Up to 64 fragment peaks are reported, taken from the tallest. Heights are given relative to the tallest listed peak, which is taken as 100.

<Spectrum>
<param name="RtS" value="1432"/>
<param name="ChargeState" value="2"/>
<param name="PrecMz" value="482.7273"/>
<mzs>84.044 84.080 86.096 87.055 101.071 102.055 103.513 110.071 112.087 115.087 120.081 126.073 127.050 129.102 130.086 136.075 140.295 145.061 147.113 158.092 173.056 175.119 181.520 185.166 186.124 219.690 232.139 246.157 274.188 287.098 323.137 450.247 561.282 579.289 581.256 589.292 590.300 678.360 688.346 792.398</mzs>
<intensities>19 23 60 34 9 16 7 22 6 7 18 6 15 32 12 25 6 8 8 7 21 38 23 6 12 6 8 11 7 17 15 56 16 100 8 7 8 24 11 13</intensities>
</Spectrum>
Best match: GDNVEGFAR (confidence 99%)
PTMs: none; Molecular formula: C40H61N13O15; Monoisotopic mass: 963.4410 Da; Explained intensity: 54%; Bond coverage: 6 of 8; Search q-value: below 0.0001; Protein: Zinc carboxypeptidase, putative (TGME49_253170, S8FDR8); Residues: 1230-1238; Protein's organism: Toxoplasma gondii; Neutral mass: 963.440 Da; Residues the ladder does not order: G1-D2, G6-F7
Peaks accounted for: 84.04 immonium E-H2O, 87.06 immonium N, 102.06 immonium E, 112.09 immonium R-NH3, 120.08 immonium F, 145.06 a(2)+, 158.09 y(1)-NH3+, 173.06 b(2)+, 175.12 y(1)+, 246.16 y(2)+, 287.10 b(3)+, 450.25 y(4)+, 561.28 y(5)-H2O+, 579.29 y(5)+, 678.36 y(6)+, 792.40 y(7)+

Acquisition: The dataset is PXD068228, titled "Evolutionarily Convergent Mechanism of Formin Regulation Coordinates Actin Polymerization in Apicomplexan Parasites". Sample: Toxoplasma gondii ME49. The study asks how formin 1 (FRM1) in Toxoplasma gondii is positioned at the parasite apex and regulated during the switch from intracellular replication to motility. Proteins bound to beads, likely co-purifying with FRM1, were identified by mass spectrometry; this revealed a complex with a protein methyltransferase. Enzyme: trypsin. Instrument used: Orbitrap Eclipse.